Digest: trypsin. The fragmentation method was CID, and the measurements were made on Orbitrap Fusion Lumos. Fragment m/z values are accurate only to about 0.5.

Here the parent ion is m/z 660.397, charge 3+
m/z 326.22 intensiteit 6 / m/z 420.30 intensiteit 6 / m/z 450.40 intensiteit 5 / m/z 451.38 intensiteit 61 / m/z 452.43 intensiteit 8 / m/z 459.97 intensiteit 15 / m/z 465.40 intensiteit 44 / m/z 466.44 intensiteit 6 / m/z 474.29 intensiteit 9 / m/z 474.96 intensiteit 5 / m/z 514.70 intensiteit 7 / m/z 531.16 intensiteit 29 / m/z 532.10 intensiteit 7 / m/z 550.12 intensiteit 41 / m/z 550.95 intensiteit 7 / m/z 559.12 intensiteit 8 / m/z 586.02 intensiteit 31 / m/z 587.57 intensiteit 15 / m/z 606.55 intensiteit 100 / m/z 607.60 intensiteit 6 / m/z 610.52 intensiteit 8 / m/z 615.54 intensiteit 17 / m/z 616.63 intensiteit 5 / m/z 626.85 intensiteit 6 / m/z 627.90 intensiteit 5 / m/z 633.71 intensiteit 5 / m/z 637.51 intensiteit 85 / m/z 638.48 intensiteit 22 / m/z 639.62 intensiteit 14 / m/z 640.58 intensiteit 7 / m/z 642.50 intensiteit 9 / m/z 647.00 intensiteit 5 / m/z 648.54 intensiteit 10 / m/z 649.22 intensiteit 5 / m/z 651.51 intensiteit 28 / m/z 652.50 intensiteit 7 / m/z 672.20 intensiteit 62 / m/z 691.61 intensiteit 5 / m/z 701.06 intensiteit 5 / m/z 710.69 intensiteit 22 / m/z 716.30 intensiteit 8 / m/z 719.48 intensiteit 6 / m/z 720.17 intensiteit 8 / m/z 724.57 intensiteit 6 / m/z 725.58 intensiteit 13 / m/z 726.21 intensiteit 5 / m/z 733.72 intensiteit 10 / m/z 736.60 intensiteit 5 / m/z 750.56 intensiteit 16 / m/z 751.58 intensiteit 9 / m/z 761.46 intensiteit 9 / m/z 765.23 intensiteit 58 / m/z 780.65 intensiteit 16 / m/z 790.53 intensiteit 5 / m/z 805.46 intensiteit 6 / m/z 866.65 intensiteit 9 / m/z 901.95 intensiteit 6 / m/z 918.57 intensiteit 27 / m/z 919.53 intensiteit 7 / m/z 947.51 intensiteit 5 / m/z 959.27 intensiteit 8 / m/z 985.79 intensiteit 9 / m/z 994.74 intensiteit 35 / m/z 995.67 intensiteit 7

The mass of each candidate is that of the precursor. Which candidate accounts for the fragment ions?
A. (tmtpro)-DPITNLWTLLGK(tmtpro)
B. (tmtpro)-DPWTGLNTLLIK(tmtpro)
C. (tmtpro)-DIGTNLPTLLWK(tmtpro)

C - (tmtpro)-DIGTNLPTLLWK(tmtpro).

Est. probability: 0.99
Annotated peaks:
451.38 y1 +K(tmtpro)
637.51 y2 +W
750.56 y3 +L
780.65 y11^2
420.30 b1 +(tmtpro)-D
691.61 b4 +IGT
805.46 b5 +N
918.57 b6 +L
459.97 b6^2
559.12 b8^2 +PT
615.54 b9^2 +L
672.20 b10^2 +L
765.23 b11^2 +W
550.12 b8-H2O^2
606.55 b9-H2O^2
452.43 y1 iso1
638.48 y2 iso1
751.58 y3 iso1
919.53 b6 iso1